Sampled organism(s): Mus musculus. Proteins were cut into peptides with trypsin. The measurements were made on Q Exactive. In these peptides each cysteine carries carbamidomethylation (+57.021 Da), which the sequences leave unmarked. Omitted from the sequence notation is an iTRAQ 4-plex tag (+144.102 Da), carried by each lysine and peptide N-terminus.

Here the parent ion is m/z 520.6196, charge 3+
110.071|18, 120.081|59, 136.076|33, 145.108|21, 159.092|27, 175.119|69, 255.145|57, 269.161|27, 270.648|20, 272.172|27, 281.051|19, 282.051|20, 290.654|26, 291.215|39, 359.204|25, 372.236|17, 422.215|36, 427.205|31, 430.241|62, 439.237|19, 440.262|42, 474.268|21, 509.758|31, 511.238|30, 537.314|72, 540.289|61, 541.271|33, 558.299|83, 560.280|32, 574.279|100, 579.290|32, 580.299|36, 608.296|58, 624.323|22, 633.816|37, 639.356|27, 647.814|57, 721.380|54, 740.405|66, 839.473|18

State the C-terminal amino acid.
Arginine [R].

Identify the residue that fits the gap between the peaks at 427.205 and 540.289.
The difference is 113.084, which corresponds to leucine or isoleucine (L/I), residue mass 113.084.

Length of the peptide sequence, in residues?
A total of 11 residues.

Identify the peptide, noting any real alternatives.
NYWLVTVLHDR, 99%

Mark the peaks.
110.071 [immonium H]; 136.076 [immonium Y]; 145.108 [intact tag]; 159.092 [immonium W]; 175.119 [y1]; 270.648 [y4++]; 422.215 [b2]; 427.205 [y3]; 540.289 [y4]; 580.299 [a3]; 608.296 [b3]; 639.356 [y5]; 721.380 [b4]; 740.405 [y6]; 839.473 [y7]